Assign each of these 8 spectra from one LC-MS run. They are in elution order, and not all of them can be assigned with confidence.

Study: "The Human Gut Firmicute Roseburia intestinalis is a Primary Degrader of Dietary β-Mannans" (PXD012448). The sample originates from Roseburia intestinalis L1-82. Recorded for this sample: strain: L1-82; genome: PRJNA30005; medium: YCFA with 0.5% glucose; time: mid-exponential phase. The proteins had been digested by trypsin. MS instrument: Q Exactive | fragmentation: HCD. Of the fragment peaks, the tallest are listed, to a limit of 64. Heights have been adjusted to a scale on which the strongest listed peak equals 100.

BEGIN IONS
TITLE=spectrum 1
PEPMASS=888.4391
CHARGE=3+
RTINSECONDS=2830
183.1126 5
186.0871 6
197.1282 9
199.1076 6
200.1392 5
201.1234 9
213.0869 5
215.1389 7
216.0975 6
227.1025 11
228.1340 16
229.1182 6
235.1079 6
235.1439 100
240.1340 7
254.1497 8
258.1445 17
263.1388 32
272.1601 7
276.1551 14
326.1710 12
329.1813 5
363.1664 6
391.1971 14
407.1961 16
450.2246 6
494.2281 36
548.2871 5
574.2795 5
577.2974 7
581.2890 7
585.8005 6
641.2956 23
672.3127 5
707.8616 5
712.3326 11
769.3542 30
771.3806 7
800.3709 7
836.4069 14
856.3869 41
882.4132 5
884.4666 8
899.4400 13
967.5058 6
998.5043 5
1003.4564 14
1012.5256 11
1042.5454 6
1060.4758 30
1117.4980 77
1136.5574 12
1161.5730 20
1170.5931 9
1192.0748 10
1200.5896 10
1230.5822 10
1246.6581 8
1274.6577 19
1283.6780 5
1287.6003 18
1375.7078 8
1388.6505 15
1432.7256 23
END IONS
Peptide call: YVQGTMRPEVLTGLGGFSGAFSMEK as its M+1 isotope
Assignment confidence: 99%
Matched intensity: 85%
Bond coverage: 17 of 24
Protein match: Phosphoribosylformylglycinamidine cyclo-ligase (purM, A0AAQ2UAS9)
Protein's organism: Roseburia intestinalis
Annotated peaks:
276.1551: y2 +EK
407.1961: y3 +M
494.2281: y4 +S
641.2956: y5 +F
712.3326: y6 +A
769.3542: y7 +G
856.3869: y8 +S
1003.4564: y9 +F
1060.4758: y10 +G
1117.4980: y11 +G
1230.5822: y12 +L
1287.6003: y13 +G
1388.6505: y14 +T
1136.5574: y22^2
1200.5896: y23^2 +Q
263.1388: b2 +YV
391.1971: b3 +Q
836.4069: b7
1161.5730: b10 +PEV
581.2890: b10^2
1274.6577: b11 +L
1375.7078: b12 +T
1432.7256: b13 +G
258.1445: y2-18
1192.0748: y23-17^2
707.8616: b13-18^2
235.1439: a2
1246.6581: a11
186.0871: QG internal
197.1282: LT-18 internal
199.1076: PE-28 internal
200.1392: VQ-28 internal
201.1234: EV-28 internal
215.1389: LT internal
216.0975: SGA internal
227.1025: PE internal
228.1340: VQ internal
229.1182: EV internal
235.1079: FS internal
254.1497: LTG-18 internal
272.1601: LTG internal
326.1710: PEV internal
329.1813: TGLG internal
363.1664: FSGA internal

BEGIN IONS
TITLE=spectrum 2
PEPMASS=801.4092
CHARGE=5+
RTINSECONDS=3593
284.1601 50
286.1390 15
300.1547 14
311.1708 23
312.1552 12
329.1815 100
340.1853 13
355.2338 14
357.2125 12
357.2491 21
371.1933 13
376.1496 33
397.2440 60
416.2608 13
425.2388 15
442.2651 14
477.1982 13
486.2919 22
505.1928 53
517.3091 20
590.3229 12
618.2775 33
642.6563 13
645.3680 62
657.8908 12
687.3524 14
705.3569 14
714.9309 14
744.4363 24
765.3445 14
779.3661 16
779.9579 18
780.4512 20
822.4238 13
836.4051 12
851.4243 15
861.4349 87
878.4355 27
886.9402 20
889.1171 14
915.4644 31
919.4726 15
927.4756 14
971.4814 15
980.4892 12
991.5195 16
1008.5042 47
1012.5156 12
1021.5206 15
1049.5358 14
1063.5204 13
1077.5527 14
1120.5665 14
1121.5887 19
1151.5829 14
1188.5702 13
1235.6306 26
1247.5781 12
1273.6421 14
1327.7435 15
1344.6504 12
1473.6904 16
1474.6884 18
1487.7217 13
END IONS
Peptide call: TNLLQLEEHFYQLADVKEPNVFHNLFPYDEIPK as its M+2 isotope
Assignment confidence: 35%
Runners-up: TNLLQLEEHFYQ(deam)LADVKEPNVFHNLFPYDEIPK as its M+1 isotope (25%); TNLLQ(deam)LEEHFYQLADVKEPNVFHNLFPYDEIPK as its M+1 isotope (20%); TNLLQLEEHFYQLADVKEPN(deam)VFHNLFPYDEIPK as its M+1 isotope (5%)
Annotated peaks for the leading candidate:
357.2491: y3 +IPK
486.2919: y4 +E
861.4349: y7 +PYD
1008.5042: y8 +F
1121.5887: y9 +L
1235.6306: y10 +N
915.4644: y15^2
329.1815: b3 +TNL
442.2651: b4 +L
971.4814: y16-17^2
311.1708: b3-18
312.1552: b3-17
425.2388: b4-17
1077.5527: b18-18^2
286.1390: ADV internal
300.1547: LAD internal
340.1853: EIP internal
355.2338: LLQ internal
357.2125: VKE internal
371.1933: QLE internal
376.1496: PYD internal
505.1928: PYDE internal
618.2775: PYDEI internal

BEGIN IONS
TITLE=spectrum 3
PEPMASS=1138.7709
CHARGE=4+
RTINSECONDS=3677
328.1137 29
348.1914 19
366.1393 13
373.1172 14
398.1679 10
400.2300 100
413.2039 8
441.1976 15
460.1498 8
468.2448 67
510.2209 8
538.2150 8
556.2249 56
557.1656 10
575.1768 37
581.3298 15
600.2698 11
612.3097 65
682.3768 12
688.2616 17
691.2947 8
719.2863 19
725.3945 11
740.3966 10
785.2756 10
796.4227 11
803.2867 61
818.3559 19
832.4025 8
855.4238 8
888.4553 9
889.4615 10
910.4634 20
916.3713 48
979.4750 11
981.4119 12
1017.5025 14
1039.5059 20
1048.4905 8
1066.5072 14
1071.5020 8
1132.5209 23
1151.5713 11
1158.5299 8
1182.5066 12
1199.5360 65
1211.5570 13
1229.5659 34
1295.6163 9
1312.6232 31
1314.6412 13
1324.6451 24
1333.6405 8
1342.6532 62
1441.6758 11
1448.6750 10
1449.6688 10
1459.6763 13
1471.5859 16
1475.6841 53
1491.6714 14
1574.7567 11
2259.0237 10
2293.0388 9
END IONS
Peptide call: LASSEDKTFSYIPDC(cam)SDLDIPDDLDYVYIC(cam)ENNTIYGTK as its M+2 isotope
Assignment confidence: 90%
Matched intensity: 54%
Bond coverage: 16 of 38
Protein match: Phosphoserine aminotransferase (serC, C7GAG2)
Protein's organism: Roseburia intestinalis
Annotated peaks:
468.2448: y4
581.3298: y5 +I
682.3768: y6 +T
796.4227: y7 +N
910.4634: y8 +N
1039.5059: y9 +E
1199.5360: y10 +C(cam)
600.2698: y10^2
1312.6232: y11 +I
1475.6841: y12 +Y
1574.7567: y13 +V
2293.0388: y19
832.4025: b8
979.4750: b9 +F
1066.5072: b10 +S
1229.5659: b11 +Y
1342.6532: b12 +I
1182.5066: y10-17
1048.4905: b10-18
1211.5570: b11-18
1324.6451: b12-18
328.1137: PDD internal
373.1172: PDC(cam) internal
398.1679: FSY internal
441.1976: DIPD internal
460.1498: PDC(cam)S internal
556.2249: PDDLD internal
575.1768: PDC(cam)SD internal
688.2616: PDC(cam)SDL internal
719.2863: PDDLDY internal

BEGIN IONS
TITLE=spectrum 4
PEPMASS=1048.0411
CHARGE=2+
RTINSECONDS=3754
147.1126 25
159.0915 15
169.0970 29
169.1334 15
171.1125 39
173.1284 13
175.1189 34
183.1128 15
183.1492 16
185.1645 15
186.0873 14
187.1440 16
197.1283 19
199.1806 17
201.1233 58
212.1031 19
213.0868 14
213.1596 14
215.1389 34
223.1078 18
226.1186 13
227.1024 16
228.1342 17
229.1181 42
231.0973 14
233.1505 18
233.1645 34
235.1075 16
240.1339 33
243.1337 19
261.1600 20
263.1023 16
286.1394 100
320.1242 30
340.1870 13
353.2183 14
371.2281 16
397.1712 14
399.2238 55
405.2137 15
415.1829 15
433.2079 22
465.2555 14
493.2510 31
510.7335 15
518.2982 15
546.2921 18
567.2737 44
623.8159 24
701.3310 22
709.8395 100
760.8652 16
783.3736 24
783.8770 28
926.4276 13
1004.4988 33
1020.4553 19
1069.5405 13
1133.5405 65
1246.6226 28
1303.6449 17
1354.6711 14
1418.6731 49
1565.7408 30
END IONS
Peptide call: LGANHPM(ox)GPLELGDFIGLDI
Assignment confidence: 75%
Annotated peaks:
171.1125: b2 +LG
493.2510: b5 +ANH
1004.4988: b10
1133.5405: b11 +E
567.2737: b11^2
1246.6226: b12 +L
623.8159: b12^2
1303.6449: b13 +G
1418.6731: b14 +D
709.8395: b14^2
1565.7408: b15 +F
783.3736: b15^2
229.1181: y2-18
399.2238: y4-18
1069.5405: b11-64
1354.6711: b14-64
701.3310: b14-17^2
465.2555: a5
286.1394: LGD internal
320.1242: GDF internal
340.1870: PLE internal
415.1829: ELGD internal
433.2079: LGDF internal
783.8770: b15^2 iso1

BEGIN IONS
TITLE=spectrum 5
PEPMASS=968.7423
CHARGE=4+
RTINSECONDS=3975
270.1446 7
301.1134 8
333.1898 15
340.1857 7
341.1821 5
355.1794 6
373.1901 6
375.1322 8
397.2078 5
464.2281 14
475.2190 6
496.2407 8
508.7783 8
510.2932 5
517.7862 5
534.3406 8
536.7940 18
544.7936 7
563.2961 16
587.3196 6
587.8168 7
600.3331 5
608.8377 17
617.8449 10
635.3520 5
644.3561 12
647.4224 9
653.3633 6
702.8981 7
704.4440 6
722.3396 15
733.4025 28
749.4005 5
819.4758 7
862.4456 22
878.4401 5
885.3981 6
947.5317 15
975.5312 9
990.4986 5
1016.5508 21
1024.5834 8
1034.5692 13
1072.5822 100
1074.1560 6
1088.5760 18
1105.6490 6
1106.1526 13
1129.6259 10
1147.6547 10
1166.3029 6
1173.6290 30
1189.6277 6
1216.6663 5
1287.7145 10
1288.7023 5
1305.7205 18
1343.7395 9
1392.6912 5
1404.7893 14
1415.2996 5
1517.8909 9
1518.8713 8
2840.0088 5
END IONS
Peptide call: IIVAHLGN(deam)GASISAVLNGEC(cam)VDTSM(ox)GLTPLEGLVMGTR as its M+2 isotope
Assignment confidence: 90%
Matched intensity: 75%
Bond coverage: 19 of 37
Protein match: Acetate kinase (ackA, C7GEX0)
Protein's organism: Roseburia intestinalis
Annotated peaks:
333.1898: y3 +GTR
464.2281: y4 +M
563.2961: y5 +V
733.4025: y7 +GL
862.4456: y8 +E
975.5312: y9 +L
1072.5822: y10 +P
536.7940: y10^2
1173.6290: y11 +T
587.3196: y11^2
1343.7395: y13 +GL
534.3406: b5
647.4224: b6 +L
704.4440: b7 +G
819.4758: b8 +N(deam)
947.5317: b10 +GA
1034.5692: b11 +S
517.7862: b11^2
1147.6547: b12 +I
617.8449: b13^2 +S
1305.7205: b14 +A
653.3633: b14^2
1404.7893: b15 +V
702.8981: b15^2
635.3520: y12-17^2
1016.5508: b11-18
508.7783: b11-18^2
1129.6259: b12-18
1216.6663: b13-18
608.8377: b13-18^2
1287.7145: b14-18
1288.7023: b14-17
644.3561: b14-18^2
301.1134: NGE internal
340.1857: PLE internal
375.1322: C(cam)VD internal
397.2078: PLEG internal
510.2932: PLEGL internal
587.8168: y11^2 iso1

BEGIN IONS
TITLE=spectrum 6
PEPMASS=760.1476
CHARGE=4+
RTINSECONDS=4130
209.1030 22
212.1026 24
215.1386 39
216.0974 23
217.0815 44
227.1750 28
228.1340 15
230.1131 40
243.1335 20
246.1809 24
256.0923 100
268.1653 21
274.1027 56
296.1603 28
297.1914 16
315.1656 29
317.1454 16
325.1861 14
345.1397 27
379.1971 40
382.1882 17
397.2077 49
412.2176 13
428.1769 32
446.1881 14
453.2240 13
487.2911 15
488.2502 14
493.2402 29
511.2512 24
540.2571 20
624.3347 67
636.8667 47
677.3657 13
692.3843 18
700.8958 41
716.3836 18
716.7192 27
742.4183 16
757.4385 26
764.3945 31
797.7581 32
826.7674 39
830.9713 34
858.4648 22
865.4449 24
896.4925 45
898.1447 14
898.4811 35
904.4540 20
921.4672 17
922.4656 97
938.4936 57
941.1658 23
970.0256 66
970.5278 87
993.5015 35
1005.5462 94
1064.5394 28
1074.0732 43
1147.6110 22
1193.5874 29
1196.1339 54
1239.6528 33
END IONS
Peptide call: DTGATISPFHAFMFLQGLETLSLRVER as its M+1 isotope
Assignment confidence: 99%
Matched intensity: 60%
Bond coverage: 16 of 26
Protein match: L-methionine gamma-lyase (mgl_2, C7GAZ7)
Protein's organism: Roseburia intestinalis
Annotated peaks:
487.2911: y8^2
636.8667: y11^2 +GLE
700.8958: y12^2 +Q
757.4385: y13^2 +L
830.9713: y14^2 +F
896.4925: y15^2 +M
970.0256: y16^2 +F
1005.5462: y17^2 +A
1074.0732: y18^2 +H
716.3836: y18^3
1147.6110: y19^2 +F
1196.1339: y20^2 +P
797.7581: y20^3
1239.6528: y21^2 +S
826.7674: y21^3
898.1447: y23^3 +TI
217.0815: b2 +DT
274.1027: b3 +G
345.1397: b4 +A
446.1881: b5 +T
742.4183: y6-17
692.3843: y12-17^2
256.0923: b3-18
428.1769: b5-18
317.1454: a4
209.1030: HA internal
212.1026: TGA-18 internal
215.1386: TI internal
230.1131: TGA internal
243.1335: LE internal
382.1882: PFH internal
453.2240: PFHA internal
716.7192: y18^3 iso1
898.4811: y23^3 iso1
970.5278: y16^2 iso1

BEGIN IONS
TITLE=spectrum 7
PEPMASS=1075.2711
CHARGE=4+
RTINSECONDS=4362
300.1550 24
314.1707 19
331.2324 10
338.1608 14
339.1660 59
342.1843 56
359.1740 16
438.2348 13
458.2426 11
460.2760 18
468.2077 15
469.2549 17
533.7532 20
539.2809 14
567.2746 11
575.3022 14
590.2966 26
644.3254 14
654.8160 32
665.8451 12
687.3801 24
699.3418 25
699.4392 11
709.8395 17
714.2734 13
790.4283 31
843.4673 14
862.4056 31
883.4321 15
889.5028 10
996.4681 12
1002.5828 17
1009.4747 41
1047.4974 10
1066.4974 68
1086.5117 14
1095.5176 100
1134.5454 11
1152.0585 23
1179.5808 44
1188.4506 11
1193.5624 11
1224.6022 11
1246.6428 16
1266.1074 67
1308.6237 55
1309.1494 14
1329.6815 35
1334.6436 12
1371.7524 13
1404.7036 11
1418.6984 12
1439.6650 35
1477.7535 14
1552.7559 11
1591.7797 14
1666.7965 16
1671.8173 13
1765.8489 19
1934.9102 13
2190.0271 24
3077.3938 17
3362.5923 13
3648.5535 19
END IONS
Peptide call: HFAITEYFGIEMINVPMLPTGPDMDMVEDLVSKDEAIK as its M+2 isotope
Assignment confidence: 99%
Matched intensity: 70%
Bond coverage: 23 of 37
Protein match: Aminotransferase/MSMEI_6121 (RIL182_03212, C7G766)
Protein's organism: Roseburia intestinalis
Annotated peaks:
331.2324: y3 +AIK
460.2760: y4 +E
575.3022: y5 +D
790.4283: y7 +SK
889.5028: y8 +V
1002.5828: y9 +L
1246.6428: y11 +ED
1591.7797: y14 +DMV
1934.9102: y17 +PDM
996.4681: y18^2 +G
2190.0271: y20 +PT
1095.5176: y20^2
1152.0585: y21^2 +L
1266.1074: y23^2 +PM
469.2549: b4
699.3418: b6 +TE
862.4056: b7 +Y
1009.4747: b8 +F
1066.4974: b9 +G
533.7532: b9^2
1179.5808: b10 +I
590.2966: b10^2
1308.6237: b11 +E
654.8160: b11^2
1439.6650: b12 +M
1552.7559: b13 +I
1666.7965: b14 +N
1765.8489: b15 +V
883.4321: b15^2
1086.5117: y20-18^2
338.1608: b3-18
300.1550: GIE internal
314.1707: EAI internal
342.1843: PML internal
359.1740: MIN internal
458.2426: MINV internal
468.2077: PTGPD internal

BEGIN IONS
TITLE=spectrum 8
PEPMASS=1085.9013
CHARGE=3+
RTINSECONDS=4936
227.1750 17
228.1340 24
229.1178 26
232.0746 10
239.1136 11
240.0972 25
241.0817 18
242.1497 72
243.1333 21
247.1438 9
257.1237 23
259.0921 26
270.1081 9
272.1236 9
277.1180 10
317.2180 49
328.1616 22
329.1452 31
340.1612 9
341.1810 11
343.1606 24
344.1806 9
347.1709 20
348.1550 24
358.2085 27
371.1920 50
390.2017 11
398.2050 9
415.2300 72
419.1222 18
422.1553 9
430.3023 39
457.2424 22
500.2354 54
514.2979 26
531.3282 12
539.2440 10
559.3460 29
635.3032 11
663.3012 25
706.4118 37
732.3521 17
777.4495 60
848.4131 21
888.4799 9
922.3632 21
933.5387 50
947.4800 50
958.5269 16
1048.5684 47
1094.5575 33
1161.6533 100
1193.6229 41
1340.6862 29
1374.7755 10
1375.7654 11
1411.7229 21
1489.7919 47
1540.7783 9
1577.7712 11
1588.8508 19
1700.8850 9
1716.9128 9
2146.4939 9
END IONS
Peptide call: (cam)-ALEEYKGVFVFAQQVDNVLDGVAFELLGK
Assignment confidence: 75%
Annotated peaks:
317.2180: y3 +LGK
430.3023: y4 +L
559.3460: y5 +E
706.4118: y6 +F
777.4495: y7 +A
933.5387: y9 +GV
1048.5684: y10 +D
1161.6533: y11 +L
1489.7919: y14 +DNV
1588.8508: y15 +V
1716.9128: y16 +Q
242.1497: b2 +(cam)-AL
371.1920: b3 +E
500.2354: b4 +E
663.3012: b5 +Y
848.4131: b7 +KG
947.4800: b8 +V
1094.5575: b9 +F
1193.6229: b10 +V
1340.6862: b11 +F
1411.7229: b12 +A
635.3032: a5
227.1750: LL internal
228.1340: QV internal
229.1178: LD internal
241.0817: EE-18 internal
243.1333: LE internal
247.1438: VF internal
257.1237: QQ internal
259.0921: EE internal
272.1236: DGV internal
277.1180: FE internal
328.1616: AQQ internal
329.1452: VDN internal
343.1606: QVD internal
347.1709: FAQ internal
348.1550: AFE internal
390.2017: FEL internal
422.1553: EEY internal